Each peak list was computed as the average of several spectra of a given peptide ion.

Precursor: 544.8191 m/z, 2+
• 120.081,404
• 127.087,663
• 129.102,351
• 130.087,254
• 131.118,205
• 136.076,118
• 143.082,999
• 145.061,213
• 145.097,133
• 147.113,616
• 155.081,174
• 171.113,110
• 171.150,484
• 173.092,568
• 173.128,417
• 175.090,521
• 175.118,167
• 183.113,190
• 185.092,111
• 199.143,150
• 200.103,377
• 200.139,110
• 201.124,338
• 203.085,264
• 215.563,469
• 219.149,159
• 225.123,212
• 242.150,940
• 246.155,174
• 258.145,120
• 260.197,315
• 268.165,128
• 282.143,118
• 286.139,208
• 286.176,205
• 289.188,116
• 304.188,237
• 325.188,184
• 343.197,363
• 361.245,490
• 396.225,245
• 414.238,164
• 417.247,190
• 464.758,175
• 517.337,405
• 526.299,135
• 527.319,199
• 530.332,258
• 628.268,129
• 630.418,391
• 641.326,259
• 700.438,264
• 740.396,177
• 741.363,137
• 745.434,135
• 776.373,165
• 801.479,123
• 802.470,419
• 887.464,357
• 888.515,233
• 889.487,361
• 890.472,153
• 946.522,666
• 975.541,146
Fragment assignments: 129.102 (y1-H2O); 130.087 (y1-NH3); 147.113 (y1); 173.128 (a2); 183.113 (b2-H2O); 200.139 (y2-H2O); 201.124 (b2); 289.188 (y3); 417.247 (y4); 530.332 (y5); 700.438 (y7); 801.479 (y8); 888.515 (y9); 975.541 (y10)
Interpretation: LSSTGIIQAAK
How sure: 99%
PTMs: none; Chemical formula: C47H85N13O16; Calculated mass: 1087.6237 Da; Intensity explained: 20%; Bonds covered: 8 of 10; Order not shown by the fragments: G5-I6

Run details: The sample originates from Escherichia coli. Fragmentation | HCD.